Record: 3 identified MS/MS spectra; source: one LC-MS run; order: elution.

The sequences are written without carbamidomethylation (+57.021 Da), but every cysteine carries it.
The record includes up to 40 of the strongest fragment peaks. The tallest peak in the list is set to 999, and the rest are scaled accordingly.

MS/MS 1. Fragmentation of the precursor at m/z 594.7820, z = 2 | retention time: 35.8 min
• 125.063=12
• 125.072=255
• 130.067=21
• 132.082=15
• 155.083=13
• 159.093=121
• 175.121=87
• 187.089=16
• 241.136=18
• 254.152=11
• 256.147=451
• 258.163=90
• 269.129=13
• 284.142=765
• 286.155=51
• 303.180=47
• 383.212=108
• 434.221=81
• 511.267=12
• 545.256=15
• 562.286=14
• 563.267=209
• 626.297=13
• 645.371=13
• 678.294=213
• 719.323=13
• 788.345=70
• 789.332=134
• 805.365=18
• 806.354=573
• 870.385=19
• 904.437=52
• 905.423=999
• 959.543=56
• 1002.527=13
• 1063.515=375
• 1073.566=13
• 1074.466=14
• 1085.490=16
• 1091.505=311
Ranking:
#1 PWVQDQ[Deamidated]MQR: near certain
Elemental formula: C51H77N15O16S; Calculated monoisotopic mass: 1187.5393 Da; Precursor mass error: +8.5 ppm; Share of listed intensity explained: 80%; Cleavages seen: 8 of 8
Labelled peaks:
mz,ion
175.121,y1 +R
303.180,y2 +Q
434.221,y3 +M
563.267,y4 +Q[Deamidated]
678.294,y5 +D
806.354,y6 +Q
905.423,y7 +V
1091.505,y8 +W
284.142,b2 +PW
383.212,b3 +V
511.267,b4 +Q
626.297,b5 +D
286.155,y2-NH3
545.256,y4-H2O
788.345,y6-H2O
789.332,y6-NH3
256.147,a2
159.093,immonium W

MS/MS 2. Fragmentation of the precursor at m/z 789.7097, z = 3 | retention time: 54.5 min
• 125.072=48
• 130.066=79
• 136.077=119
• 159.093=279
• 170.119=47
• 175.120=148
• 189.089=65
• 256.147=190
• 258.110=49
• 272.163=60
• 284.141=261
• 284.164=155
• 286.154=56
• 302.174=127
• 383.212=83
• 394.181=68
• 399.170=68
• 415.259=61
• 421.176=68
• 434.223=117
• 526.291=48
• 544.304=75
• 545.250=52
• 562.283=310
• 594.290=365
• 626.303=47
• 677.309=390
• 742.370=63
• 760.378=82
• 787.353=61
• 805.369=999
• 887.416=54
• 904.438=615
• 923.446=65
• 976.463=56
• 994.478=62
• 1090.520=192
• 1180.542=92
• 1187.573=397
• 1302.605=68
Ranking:
#1 TSLLESEYAADPWVQDQMQR: near certain
Elemental formula: C102H155N27O36S; Calculated monoisotopic mass: 2366.0849 Da; Precursor mass error: +9.5 ppm; Share of listed intensity explained: 96%; Cleavages seen: 16 of 19
Labelled peaks:
mz,ion
175.120,y1 +R
434.223,y3 +MQ
562.283,y4 +Q
677.309,y5 +D
805.369,y6 +Q
904.438,y7 +V
1090.520,y8 +W
1187.573,y9 +P
594.290,y9++
1302.605,y10 +D
189.089,b2 +TS
302.174,b3 +L
415.259,b4 +L
544.304,b5 +E
760.378,b7 +SE
923.446,b8 +Y
994.478,b9 +A
1180.542,b11 +AD
286.154,y2-NH3
545.250,y4-NH3
787.353,y6-H2O
394.181,y6-H2O++
887.416,y7-NH3
284.164,b3-H2O
526.291,b5-H2O
742.370,b7-H2O
976.463,b9-H2O
256.147,PW-CO internal
258.110,AAD internal
284.141,PW internal
383.212,PWV internal
399.170,DPW internal
421.176,YAAD internal
626.303,PWVQD internal
136.077,immonium Y
159.093,immonium W

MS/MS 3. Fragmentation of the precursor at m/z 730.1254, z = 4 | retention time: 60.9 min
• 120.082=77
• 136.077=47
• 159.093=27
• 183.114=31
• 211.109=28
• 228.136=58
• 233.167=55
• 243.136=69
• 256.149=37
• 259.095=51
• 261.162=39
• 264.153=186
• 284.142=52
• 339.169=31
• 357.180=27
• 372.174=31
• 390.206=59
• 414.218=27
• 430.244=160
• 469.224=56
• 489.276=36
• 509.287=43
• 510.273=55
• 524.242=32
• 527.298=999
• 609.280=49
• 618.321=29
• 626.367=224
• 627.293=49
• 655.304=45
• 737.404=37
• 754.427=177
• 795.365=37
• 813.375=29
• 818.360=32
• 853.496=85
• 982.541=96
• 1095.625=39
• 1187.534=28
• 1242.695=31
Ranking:
#1 GTPWGQWYQTLEEVFIEVQVPPGTR: very likely
Elemental formula: C136H197N33O39; Calculated monoisotopic mass: 2916.4446 Da; Precursor mass error: +9.5 ppm; Share of listed intensity explained: 93%; Cleavages seen: 10 of 24
Labelled peaks:
mz,ion
430.244,y4
527.298,y5 +P
264.153,y5++
626.367,y6 +V
754.427,y7 +Q
853.496,y8 +V
982.541,y9 +E
1095.625,y10 +I
1242.695,y11 +F
627.293,b6
813.375,b7 +W
509.287,y5-H2O
510.273,y5-NH3
737.404,y7-NH3
609.280,b6-H2O
795.365,b7-H2O
1187.534,b10-H2O
228.136,a3
233.167,FI-CO internal
243.136,LE internal
259.095,EE internal
261.162,FI internal
284.142,PW internal
339.169,EVQ-H2O internal
357.180,EVQ internal
390.206,FIE internal
469.224,PWGQ internal
489.276,EVFI internal
655.304,PWGQW internal
120.082,immonium F
136.077,immonium Y
159.093,immonium W

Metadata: Sampled organism(s): Homo sapiens. These are HCD spectra.